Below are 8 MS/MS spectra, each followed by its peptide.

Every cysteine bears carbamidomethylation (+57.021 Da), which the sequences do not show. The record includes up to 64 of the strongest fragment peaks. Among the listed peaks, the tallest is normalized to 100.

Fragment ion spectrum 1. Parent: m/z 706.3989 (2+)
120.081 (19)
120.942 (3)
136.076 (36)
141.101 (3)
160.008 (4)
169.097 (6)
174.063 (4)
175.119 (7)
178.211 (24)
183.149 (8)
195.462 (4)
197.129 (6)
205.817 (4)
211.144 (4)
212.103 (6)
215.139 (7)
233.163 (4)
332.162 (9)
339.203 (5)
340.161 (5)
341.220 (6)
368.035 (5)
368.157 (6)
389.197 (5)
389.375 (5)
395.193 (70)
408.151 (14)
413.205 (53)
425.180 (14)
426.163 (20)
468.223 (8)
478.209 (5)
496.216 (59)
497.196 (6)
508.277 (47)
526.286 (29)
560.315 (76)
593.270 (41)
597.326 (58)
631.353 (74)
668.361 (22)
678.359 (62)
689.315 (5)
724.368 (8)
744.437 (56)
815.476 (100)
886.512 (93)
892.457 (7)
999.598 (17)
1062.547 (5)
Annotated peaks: y1 +R = 175.119; y5 = 560.315; y6 +A = 631.353; y7 +L = 744.437; y8 +A = 815.476; y9 +A = 886.512; y10 +L = 999.598; b4 = 413.205; b5 +L = 526.286; b6 +A = 597.326; b7 +A = 668.361; b4-H2O = 395.193; b5-H2O = 508.277; internal LT-H2O = 197.129; internal LT = 215.139
Candidate peptides:
1. (-17.03)-QSLTLAALAGSQLR [99%]
Theoretical neutral mass: 1410.7831 Da | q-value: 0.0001 | Neutral mass: 1410.783 Da

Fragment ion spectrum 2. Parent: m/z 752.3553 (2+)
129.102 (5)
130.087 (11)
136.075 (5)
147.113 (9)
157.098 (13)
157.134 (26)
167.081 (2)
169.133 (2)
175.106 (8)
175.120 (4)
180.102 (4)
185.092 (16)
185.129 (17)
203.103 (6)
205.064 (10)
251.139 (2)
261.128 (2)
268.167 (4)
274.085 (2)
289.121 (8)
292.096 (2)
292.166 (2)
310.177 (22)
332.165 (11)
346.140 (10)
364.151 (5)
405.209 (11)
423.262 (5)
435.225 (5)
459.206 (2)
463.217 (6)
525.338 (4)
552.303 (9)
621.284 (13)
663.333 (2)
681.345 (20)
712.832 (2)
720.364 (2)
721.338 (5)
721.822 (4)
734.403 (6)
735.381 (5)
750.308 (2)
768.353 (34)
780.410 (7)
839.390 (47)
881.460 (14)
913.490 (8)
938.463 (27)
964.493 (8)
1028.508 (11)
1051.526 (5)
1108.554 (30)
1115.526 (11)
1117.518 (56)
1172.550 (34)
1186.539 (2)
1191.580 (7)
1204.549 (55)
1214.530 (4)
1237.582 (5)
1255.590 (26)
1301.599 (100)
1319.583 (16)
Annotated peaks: y1 +K = 147.113; y2 +Y = 310.177; y3 +I = 423.262; y4 +E = 552.303; y5 +E = 681.345; y6 +V = 780.410; y7 +T = 881.460; y8 +M(+15.99) = 1028.508; y9 +S = 1115.526; y10 +G = 1172.550; y11 +M(+15.99) = 1319.583; b2 +AI = 185.129; b3 +M(+15.99) = 332.165; y1-H2O = 129.102; y1-NH3 = 130.087; y2-H2O = 292.166; y5-H2O = 663.333; y8-CH4SO = 964.493; y9-CH4SO = 1051.526; y10-CH4SO = 1108.554; y11-CH4SO = 1255.590; b3-CH4SO = 268.167; a2 = 157.134; internal M(+15.99)G = 205.064; internal IM(+15.99) = 261.128; internal M(+15.99)GS-H2O = 274.085; internal M(+15.99)GS = 292.096; internal TVEE = 459.206; immonium Y = 136.075
Candidate peptides:
1. AIM(+15.99)GSM(+15.99)TVEEIYK [99%]
Theoretical neutral mass: 1502.6997 Da | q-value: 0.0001 | Neutral mass: 1502.696 Da

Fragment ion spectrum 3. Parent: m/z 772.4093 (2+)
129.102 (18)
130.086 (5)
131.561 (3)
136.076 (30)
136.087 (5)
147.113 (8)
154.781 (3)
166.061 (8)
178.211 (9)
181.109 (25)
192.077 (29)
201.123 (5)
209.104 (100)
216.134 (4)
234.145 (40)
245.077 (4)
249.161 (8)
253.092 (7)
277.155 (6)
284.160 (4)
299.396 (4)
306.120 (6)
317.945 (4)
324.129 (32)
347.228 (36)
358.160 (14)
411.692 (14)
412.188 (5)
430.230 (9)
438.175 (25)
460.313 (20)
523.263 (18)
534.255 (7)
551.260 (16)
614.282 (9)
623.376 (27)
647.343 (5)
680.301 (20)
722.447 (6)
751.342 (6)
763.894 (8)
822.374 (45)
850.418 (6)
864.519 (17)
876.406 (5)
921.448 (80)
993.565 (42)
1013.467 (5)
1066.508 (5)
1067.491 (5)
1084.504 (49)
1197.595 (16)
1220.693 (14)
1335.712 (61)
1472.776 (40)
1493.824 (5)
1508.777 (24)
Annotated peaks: y1 +K = 147.113; y2 +S = 234.145; y3 +L = 347.228; y4 +I = 460.313; y5 +Y = 623.376; y6 +V = 722.447; y8 +AA = 864.519; y9 +E = 993.565; y11 +NI = 1220.693; y12 +D = 1335.712; y13 +H = 1472.776; b2 +AH = 209.104; b3 +D = 324.129; b4 +N = 438.175; b5 +I = 551.260; b6 +E = 680.301; b7 +A = 751.342; b8 +A = 822.374; b8++ = 411.692; b9 +V = 921.448; b10 +Y = 1084.504; b11 +I = 1197.595; y1-H2O = 129.102; y1-NH3 = 130.086; y2-H2O = 216.134; b3-H2O = 306.120; b10-H2O = 1066.508; b10-NH3 = 1067.491; a2 = 181.109; a5 = 523.263; prec-NH3++ = 763.894; internal LS = 201.123; internal YI-CO = 249.161; internal HD = 253.092; internal YI = 277.155; immonium Y = 136.076
Candidate peptides:
1. AHDNIEAAVYILSK [99%]
Theoretical neutral mass: 1542.8042 Da | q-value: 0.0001 | Source protein: Elongation factor Tu (LOC113491704, A0A7E5V8K9) | Location: 349-362 | Organism: Trichoplusia ni | Neutral mass: 1542.804 Da

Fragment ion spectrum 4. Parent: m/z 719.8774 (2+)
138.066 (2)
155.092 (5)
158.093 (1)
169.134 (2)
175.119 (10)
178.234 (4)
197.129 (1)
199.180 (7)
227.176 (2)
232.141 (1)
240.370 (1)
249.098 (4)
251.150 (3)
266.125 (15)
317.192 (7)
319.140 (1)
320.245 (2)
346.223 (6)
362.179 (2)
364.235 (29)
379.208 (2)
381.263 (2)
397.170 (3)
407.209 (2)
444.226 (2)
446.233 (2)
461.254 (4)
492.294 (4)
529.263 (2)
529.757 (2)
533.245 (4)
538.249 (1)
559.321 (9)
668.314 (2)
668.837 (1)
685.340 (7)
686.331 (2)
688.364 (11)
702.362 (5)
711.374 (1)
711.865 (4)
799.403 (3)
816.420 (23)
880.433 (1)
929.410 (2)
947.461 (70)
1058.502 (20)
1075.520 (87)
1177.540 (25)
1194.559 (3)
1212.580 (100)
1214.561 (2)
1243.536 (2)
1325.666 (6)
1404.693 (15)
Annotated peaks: y1 +R = 175.119; y3 +AA = 317.192; y4 +E = 446.233; y5 +L = 559.321; y6 +E = 688.364; y7 +Q = 816.420; y8 +M = 947.461; y9 +Q = 1075.520; y10 +H = 1212.580; y11 +L = 1325.666; b2 +LL = 227.176; b3 +H = 364.235; b4 +Q = 492.294; b7 +MQE = 880.433; y1-NH3 = 158.093; y7-NH3 = 799.403; y9-NH3 = 1058.502; y9-H2O++ = 529.263; y10-H2O = 1194.559; b3-H2O = 346.223; a2 = 199.180; internal LH = 251.150; internal HQ = 266.125; internal LHQ = 379.208
Candidate peptides:
1. LLHQMQELEAAR [99%]
Theoretical neutral mass: 1437.7398 Da | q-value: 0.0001 | Neutral mass: 1437.740 Da

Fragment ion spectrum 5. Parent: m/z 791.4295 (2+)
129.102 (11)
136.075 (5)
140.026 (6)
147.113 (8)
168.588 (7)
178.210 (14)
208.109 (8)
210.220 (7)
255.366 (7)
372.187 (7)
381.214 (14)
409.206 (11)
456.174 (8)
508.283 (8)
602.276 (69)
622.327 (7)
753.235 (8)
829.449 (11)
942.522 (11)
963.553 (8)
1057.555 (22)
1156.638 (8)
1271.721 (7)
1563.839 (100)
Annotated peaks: y1 +K = 147.113; y5 = 602.276; y7 +KV = 829.449; y8 +I = 942.522; y9 +D = 1057.555; y10 +V = 1156.638; y1-H2O = 129.102; y3-H2O = 372.187; b2-H2O = 208.109; b4-NH3 = 409.206; b5-NH3 = 508.283; b6-H2O = 622.327; b9-NH3 = 963.553; internal PDEN = 456.174
Candidate peptides:
1. QPSLVDIKVPDENK [90%]
Theoretical neutral mass: 1580.8410 Da | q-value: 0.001 | Source protein: protein-serine/threonine phosphatase (LOC113504717, A0A7E5WQA3) | Location: 214-227 | Organism: Trichoplusia ni | Neutral mass: 1580.844 Da

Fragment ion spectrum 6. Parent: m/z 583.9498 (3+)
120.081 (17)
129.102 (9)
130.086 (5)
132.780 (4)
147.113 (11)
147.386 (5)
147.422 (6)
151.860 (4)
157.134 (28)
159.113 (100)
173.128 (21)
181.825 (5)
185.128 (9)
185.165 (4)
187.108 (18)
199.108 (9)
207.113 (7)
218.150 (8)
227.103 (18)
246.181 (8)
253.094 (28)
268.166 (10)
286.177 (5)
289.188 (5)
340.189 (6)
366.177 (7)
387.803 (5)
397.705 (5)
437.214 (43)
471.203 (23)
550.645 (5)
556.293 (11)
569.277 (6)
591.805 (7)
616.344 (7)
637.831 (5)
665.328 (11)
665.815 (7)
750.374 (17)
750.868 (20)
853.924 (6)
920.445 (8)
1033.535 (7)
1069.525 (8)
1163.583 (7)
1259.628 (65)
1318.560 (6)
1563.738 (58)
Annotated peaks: y1 +K = 147.113; y2 +V = 246.181; y3++ +V = 173.128; y9 = 1069.525; y10++ +L = 591.805; y11++ +M(+15.99) = 665.328; y13 +SF = 1563.738; b2 +SV = 187.108; y1-H2O = 129.102; y1-NH3 = 130.086; a2 = 159.113; immonium F = 120.081
Candidate peptides:
1. SVSFM(+15.99)LDDHEEVVVK [99%]
Theoretical neutral mass: 1748.8291 Da | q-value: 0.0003 | Neutral mass: 1748.828 Da

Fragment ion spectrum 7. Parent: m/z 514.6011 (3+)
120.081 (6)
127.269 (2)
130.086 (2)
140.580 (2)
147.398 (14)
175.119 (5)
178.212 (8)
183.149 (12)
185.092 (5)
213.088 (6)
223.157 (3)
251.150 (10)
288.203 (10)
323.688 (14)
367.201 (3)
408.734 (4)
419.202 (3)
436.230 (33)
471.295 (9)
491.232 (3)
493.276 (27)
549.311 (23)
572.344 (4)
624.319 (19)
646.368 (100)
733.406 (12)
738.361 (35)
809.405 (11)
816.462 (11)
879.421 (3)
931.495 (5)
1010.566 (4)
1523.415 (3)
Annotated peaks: y1 +R = 175.119; y4 +GGF = 436.230; y5 +I = 549.311; y6 +P = 646.368; y6++ = 323.688; y7 +S = 733.406; y7++ = 367.201; b2 +HI = 251.150; b4 +EL = 493.276; b5 +M = 624.319; b6 +N = 738.361; b7 +A = 809.405; y4-NH3 = 419.202; a2 = 223.157; internal SP = 185.092; immonium F = 120.081
Candidate peptides:
1. HIELMNASPIGGFR [99%]
Theoretical neutral mass: 1540.7820 Da | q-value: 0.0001 | Neutral mass: 1540.781 Da

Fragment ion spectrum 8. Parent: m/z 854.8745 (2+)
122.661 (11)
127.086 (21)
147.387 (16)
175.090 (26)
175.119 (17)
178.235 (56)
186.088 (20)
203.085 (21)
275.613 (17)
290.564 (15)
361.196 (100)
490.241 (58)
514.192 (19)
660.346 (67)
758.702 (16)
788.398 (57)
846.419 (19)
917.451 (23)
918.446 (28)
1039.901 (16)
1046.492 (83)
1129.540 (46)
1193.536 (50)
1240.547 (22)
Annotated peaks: y1 +R = 175.119; y2 +W = 361.196; y3 +E = 490.241; y5 +GI = 660.346; y6 +Q = 788.398; y7 +E = 917.451; y8 +E = 1046.492; y9 +M(+15.99) = 1193.536; b2 +AM = 203.085; a2 = 175.090; internal GQ = 186.088
Candidate peptides:
1. AMGQQM(+15.99)EEQGIEWR [99%]
Theoretical neutral mass: 1707.7345 Da | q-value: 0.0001 | Neutral mass: 1707.734 Da

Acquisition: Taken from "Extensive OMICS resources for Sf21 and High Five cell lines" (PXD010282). Species in the dataset: Spodoptera frugiperda and Trichoplusia ni. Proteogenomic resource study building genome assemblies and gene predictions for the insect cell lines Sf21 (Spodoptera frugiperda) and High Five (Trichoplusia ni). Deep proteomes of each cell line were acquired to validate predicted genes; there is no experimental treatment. Cleavage enzyme: trypsin. Fragment peaks have been charge-reduced to 1+ wherever their charge could be determined.